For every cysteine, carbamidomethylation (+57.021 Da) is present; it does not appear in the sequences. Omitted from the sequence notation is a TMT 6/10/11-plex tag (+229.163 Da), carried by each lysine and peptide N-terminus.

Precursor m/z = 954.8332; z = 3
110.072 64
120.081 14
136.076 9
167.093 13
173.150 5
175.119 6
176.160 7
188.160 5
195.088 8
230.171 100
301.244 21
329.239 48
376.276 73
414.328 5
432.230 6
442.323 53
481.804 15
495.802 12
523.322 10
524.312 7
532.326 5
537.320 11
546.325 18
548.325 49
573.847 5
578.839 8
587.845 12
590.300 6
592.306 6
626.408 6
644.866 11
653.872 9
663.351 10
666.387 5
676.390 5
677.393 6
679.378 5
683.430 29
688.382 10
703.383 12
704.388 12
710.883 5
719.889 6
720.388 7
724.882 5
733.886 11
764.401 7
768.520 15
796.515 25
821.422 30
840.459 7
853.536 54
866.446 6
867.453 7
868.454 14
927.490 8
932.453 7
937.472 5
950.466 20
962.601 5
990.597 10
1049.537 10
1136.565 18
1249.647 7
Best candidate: VLPSGIGHTTNCFLSVEGTDGDK (0.99)
Modifications: only the fixed ones | Monoisotopic mass: 2861.4635 Da | Error: +5.0 ppm | Bonds covered: 19 of 22 | Source protein: Mitofusin-1 (Mfn1, Q811U4) | Protein positions: 100-122 | Precursor neutral mass: 2861.478 Da | Order taken from the database: P3-S4, T10-N11, G21-D22
Peak annotations:
110.072 64 imm(H)
120.081 14 imm(F)
136.076 9 ?
167.093 13 internal-GH-28
173.150 5 ?
175.119 6 ?
176.160 7 ?
188.160 5 ?
195.088 8 internal-GH
230.171 100 tag ion
301.244 21 a(1)
329.239 48 b(1)
376.276 73 y(1)
414.328 5 a(2)
432.230 6 ?
442.323 53 b(2)
481.804 15 ?
495.802 12 b(8)^2
523.322 10 ?
524.312 7 ?
532.326 5 ?
537.320 11 b(9)-18^2
546.325 18 b(9)^2
548.325 49 y(3)
573.847 5 ?
578.839 8 ?
587.845 12 b(10)-18^2
590.300 6 ?
592.306 6 ?
626.408 6 b(4)
644.866 11 b(11)-18^2
653.872 9 b(11)^2
663.351 10 y(4)
666.387 5 ?
676.390 5 ?
677.393 6 ?
679.378 5 ?
683.430 29 b(5)
688.382 10 ?
703.383 12 ?
704.388 12 ?
710.883 5 ?
719.889 6 ?
720.388 7 ?
724.882 5 b(12)-18^2
733.886 11 b(12)^2
764.401 7 y(5)
768.520 15 a(6)
796.515 25 b(6)
821.422 30 y(6)
840.459 7 ?
853.536 54 b(7)
866.446 6 ?
867.453 7 ?
868.454 14 ?
927.490 8 ?
932.453 7 y(7)-18
937.472 5 ?
950.466 20 y(7)
962.601 5 a(8)
990.597 10 b(8)
1049.537 10 y(8)
1136.565 18 y(9)
1249.647 7 y(10)

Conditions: The sample derives from Mus musculus. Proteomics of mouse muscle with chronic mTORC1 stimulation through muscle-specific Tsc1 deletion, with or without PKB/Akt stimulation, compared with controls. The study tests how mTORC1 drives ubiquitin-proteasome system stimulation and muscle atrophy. Recorded for this sample: material: skeletal muscle. Enzyme used for proteolysis: trypsin. Data were collected on Q Exactive HF.